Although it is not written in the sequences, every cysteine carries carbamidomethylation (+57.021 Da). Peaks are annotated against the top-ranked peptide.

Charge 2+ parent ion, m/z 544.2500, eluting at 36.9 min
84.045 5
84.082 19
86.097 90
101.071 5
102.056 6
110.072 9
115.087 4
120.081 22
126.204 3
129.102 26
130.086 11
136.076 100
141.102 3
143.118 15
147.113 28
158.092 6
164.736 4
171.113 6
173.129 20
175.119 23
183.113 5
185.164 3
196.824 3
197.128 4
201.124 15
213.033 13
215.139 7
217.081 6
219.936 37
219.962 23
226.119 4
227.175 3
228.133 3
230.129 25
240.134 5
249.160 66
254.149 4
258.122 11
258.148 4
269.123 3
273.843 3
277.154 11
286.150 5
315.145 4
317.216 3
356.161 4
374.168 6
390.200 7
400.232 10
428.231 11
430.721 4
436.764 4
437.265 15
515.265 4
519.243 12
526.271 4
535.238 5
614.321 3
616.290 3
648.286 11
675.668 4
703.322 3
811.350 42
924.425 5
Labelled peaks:
| m/z | ion |
|---|---|
| 147.113 | y_1 +K |
| 390.200 | y_3 +NE |
| 519.243 | y_4 +E |
| 648.286 | y_5 +E |
| 811.350 | y_6 +Y |
| 924.425 | y_7 +L |
| 277.154 | b_2 +YL |
| 129.102 | y_1-H2O |
| 130.086 | y_1-NH3 |
| 258.148 | y_2-H2O |
| 249.160 | a_2 |
| 535.238 | int(LYEE) |
| 84.045 | immonium E-H2O |
| 84.082 | immonium K-NH3 |
| 86.097 | immonium L/I |
| 102.056 | immonium E |
| 136.076 | immonium Y |
Shortlist:
1) YLYEENEK [99%]
Mods: none
Monoisotopic mass: 1086.4870 Da
Precursor error: -1.4 ppm
Intensity explained: 54%
Bond coverage: 6 of 7
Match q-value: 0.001

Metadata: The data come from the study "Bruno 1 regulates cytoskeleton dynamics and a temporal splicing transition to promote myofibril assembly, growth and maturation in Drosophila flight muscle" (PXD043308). This one is from Drosophila melanogaster. Experimental condition: material: flight muscle. Digested with trypsin. The mass spectrometer used was Q Exactive HF, with HCD as the fragmentation method.